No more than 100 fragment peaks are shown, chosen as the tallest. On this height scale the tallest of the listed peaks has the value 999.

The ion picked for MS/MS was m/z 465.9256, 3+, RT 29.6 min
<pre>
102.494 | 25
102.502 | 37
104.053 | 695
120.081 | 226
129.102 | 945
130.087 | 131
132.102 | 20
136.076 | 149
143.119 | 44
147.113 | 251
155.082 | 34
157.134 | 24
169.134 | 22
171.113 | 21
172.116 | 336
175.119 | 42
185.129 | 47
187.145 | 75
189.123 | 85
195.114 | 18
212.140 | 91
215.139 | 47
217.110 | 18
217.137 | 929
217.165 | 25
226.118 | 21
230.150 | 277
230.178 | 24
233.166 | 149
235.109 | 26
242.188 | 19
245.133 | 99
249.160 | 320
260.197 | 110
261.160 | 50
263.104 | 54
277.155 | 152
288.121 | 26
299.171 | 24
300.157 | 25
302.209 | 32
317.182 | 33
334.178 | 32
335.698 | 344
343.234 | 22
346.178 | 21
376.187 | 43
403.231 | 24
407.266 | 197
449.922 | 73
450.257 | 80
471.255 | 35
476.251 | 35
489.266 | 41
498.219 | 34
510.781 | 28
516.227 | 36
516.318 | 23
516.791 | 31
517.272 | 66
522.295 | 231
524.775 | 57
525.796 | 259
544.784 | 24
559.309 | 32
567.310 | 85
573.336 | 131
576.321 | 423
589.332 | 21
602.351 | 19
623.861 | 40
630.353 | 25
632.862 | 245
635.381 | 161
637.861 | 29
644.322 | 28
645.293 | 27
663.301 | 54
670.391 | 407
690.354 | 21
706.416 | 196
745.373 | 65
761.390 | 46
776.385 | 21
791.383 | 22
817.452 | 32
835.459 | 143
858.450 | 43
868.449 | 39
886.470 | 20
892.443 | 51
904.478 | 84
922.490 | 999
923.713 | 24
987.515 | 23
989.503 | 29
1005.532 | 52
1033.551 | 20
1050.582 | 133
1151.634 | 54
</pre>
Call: MITKSEALDFLK (50%); else MITKSEAIDFLK (50%)
The sequence fits with Ile and with Leu.
Matched peaks for the leading candidate: Imm-M at 104.053; Imm-F at 120.081; y1-H2O at 129.102; y1-NH3 at 130.087; y1 at 147.113; AL-CO internal at 157.134; AL internal at 185.129; IT-CO internal at 187.145; TK-H2O internal at 212.140; IT internal at 215.139; a2 at 217.137; TK internal at 230.150; FL-CO internal at 233.166; DF-CO internal at 235.109; y2-H2O at 242.188; b2 at 245.133; y2 at 260.197; FL internal at 261.160; DF internal at 263.104; SEA internal at 288.121; TKS-H2O internal at 299.171; ALD internal at 300.157; TKS internal at 317.182; ITK internal at 343.234; b3 at 346.178; LDF internal at 376.187; y3 at 407.266; y9-H2O^2 at 516.791; y4 at 522.295; y9^2 at 525.796; y10-H2O^2 at 567.310; y10^2 at 576.321; y11-H2O^2 at 623.861; y11^2 at 632.862; y5 at 635.381; b6 at 690.354; y6 at 706.416; b7 at 761.390; y7-H2O at 817.452; y7 at 835.459; y8-H2O at 904.478; y8 at 922.490; b9 at 989.503; y9-NH3 at 1033.551; y9 at 1050.582; y10 at 1151.634

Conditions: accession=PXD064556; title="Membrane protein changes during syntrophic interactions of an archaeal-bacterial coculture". Species listed for the study: Nitratidesulfovibrio vulgaris str. Hildenborough and Methanococcus maripaludis S2. For digestion, trypsin was used. MS/MS on Orbitrap Exploris 480, fragmentation by HCD.